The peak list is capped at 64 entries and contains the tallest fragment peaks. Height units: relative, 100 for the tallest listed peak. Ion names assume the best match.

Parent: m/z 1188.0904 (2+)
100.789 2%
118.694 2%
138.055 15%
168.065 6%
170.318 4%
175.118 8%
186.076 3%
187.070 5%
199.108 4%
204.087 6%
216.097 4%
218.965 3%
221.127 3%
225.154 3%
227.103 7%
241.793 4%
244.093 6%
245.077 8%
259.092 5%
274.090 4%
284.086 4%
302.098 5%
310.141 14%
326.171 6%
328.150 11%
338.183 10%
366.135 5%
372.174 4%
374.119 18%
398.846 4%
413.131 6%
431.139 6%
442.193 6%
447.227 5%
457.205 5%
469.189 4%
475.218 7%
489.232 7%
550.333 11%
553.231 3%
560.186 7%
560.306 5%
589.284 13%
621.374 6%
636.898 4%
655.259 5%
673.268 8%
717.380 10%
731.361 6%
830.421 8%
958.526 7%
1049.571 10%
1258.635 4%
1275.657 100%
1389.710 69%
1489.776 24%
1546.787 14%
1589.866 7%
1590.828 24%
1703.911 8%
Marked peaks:
* 175.118 = y1 +R
* 338.183 = y2 +Y
* 550.333 = y4 +LV
* 621.374 = y5 +A
* 1049.571 = y9
* 1275.657 = y11 +PE
* 1389.710 = y12 +N
* 187.070 = b2 +GE
* 302.098 = b3 +D
* 431.139 = b4 +E
* 560.186 = b5 +E
* 673.268 = b6 +L
* 1258.635 = y11-NH3
* 284.086 = b3-H2O
* 413.131 = b4-H2O
* 655.259 = b6-H2O
* 199.108 = int(PE-CO)
* 216.097 = int(EN-CO)
* 227.103 = int(PE)
* 244.093 = int(EN)
* 245.077 = int(ED)
* 259.092 = int(EE)
* 372.174 = int(EEL)
* 374.119 = int(EDE)
Best match: GEDEELLTVNPENNSLALVYR
Posterior probability: 99%
Next best: -
Modifications: none
Formula: C102H163N27O38
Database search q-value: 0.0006
Precursor neutral mass: 2374.166 Da
Residues the ladder does not order: G1-E2, L7-V9, P11-E12, N13-L16, L18-V19

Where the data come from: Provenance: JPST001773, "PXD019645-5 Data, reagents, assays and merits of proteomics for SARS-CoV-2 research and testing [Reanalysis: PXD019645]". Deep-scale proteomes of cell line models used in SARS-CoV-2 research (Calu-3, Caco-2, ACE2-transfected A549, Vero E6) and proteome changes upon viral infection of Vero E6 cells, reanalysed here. enzyme=trypsin. Analysis was carried out on Orbitrap Fusion Lumos.